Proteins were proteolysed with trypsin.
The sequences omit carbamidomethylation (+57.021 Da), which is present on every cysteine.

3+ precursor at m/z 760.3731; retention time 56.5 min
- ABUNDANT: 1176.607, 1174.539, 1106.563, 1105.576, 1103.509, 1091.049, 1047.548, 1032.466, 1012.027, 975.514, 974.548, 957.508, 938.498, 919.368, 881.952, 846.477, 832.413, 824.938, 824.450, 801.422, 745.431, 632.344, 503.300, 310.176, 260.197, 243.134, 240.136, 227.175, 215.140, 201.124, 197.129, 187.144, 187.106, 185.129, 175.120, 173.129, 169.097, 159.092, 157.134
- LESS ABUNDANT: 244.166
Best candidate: SGWDDEKTIAAMQTLEGWIK, near certain, 99%
Mods: none
Monoisotopic mass: 2278.0940 Da
Precursor error: +1.5 ppm
Bonds covered: 10 of 19
Measured neutral mass: 2278.097 Da
Residues the ladder does not order: S1-T8, G17-W18, I19-K20
Labelled peaks: 260.197 [y2 +IK]; 503.300 [y4 +GW]; 632.344 [y5 +E]; 745.431 [y6 +L]; 846.477 [y7 +T]; 974.548 [y8 +Q]; 1105.576 [y9 +M]; 1176.607 [y10 +A]; 919.368 [b8]; 1032.466 [b9 +I]; 1103.509 [b10 +A]; 1174.539 [b11 +A]; 957.508 [y8-NH3]; 157.134 [internal IA-CO]; 185.129 [internal IA]; 187.144 [internal TI-CO]; 197.129 [internal TI-H2O]; 215.140 [internal TI]; 243.134 [internal LE]; 159.092 [immonium W]